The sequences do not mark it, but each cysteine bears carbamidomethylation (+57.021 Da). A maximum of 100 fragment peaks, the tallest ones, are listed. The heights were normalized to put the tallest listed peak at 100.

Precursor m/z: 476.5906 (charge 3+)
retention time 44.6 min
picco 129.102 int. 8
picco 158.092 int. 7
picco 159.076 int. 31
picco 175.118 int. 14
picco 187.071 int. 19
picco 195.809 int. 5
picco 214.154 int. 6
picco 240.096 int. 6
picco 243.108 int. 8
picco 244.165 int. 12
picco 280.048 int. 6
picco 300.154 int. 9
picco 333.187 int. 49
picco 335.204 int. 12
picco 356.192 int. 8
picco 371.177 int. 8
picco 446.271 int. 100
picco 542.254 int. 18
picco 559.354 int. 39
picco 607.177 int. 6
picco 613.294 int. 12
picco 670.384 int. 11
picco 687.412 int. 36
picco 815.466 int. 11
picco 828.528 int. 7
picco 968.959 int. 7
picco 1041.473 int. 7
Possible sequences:
1. DALNQAQQIISAR, probability 0.99
Matched intensity: 83%
Stretches of unproven order: D1-A2, N4-Q5, S11-A12
Ion assignments: 158.092 = y1-NH3; 159.076 = a2; 175.118 = y1; 187.071 = b2; 243.108 = internal-NQ; 300.154 = b3; 333.187 = y3; 335.204 = y6-H2O 2+; 356.192 = internal-LNQ; 446.271 = y4; 542.254 = b5; 559.354 = y5; 613.294 = b6; 670.384 = y6-NH3; 687.412 = y6; 815.466 = y7

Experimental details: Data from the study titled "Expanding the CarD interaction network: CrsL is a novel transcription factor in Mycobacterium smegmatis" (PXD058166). The origin of the sample is Mycolicibacterium smegmatis. Recorded for this sample: material: cells; genotype: wild type (untagged); time: stationary phase (24 h); medium: Middlebrook 7H9 with 0.2% glycerol and 0.05% Tween 80; extract: anti-FLAG immunoprecipitation eluate. The peptides come from proteins digested with trypsin. The measurements used Orbitrap Fusion Lumos as the mass spectrometer and HCD for fragmentation.